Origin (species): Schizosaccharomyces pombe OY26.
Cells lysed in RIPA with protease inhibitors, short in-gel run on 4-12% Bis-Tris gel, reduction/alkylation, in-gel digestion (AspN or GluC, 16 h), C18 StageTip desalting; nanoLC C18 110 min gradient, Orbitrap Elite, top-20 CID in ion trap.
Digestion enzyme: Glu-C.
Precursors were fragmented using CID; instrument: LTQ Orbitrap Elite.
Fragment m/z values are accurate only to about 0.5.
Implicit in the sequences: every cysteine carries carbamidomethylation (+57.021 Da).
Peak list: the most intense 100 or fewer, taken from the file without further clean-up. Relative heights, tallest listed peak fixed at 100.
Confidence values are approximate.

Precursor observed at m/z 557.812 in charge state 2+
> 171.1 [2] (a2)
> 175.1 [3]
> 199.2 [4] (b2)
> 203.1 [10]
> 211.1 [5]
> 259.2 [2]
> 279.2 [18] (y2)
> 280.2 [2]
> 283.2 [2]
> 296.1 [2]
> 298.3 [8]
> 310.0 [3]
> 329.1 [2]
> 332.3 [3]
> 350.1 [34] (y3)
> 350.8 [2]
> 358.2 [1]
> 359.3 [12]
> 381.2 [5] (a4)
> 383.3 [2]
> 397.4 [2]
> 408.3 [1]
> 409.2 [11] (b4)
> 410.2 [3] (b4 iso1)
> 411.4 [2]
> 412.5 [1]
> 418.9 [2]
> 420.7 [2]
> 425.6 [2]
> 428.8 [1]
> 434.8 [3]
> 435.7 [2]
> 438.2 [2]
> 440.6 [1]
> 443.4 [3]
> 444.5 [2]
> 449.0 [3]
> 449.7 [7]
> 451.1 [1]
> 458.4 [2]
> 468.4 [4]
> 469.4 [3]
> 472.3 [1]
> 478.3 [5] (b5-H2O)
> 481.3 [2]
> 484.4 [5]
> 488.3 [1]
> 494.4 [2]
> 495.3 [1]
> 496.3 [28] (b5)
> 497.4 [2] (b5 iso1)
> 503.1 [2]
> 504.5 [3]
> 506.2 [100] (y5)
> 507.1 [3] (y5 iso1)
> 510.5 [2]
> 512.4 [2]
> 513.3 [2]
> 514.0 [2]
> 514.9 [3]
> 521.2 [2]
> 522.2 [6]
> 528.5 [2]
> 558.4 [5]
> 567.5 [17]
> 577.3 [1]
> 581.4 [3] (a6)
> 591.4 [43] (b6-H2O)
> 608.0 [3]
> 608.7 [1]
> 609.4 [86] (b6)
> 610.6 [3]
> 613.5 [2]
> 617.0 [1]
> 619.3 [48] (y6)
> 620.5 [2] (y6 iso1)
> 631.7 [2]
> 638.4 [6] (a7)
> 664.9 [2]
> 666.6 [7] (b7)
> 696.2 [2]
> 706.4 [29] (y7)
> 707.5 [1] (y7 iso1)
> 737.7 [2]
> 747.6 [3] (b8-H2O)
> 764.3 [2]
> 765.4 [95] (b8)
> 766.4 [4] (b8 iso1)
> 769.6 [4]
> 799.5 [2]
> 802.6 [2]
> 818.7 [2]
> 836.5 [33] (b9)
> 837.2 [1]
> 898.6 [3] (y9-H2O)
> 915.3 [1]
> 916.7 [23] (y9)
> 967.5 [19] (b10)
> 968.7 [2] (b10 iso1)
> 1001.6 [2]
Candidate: VVPLSLGVAME
Conf.: 99%
Next best: none
Modified residues: none
Molecular formula: C50H87N11O15S
Explained intensity: 76%
Bonds covered: 8 of 10
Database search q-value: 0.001
Organism: Schizosaccharomyces pombe
Precursor neutral mass: 1113.609 Da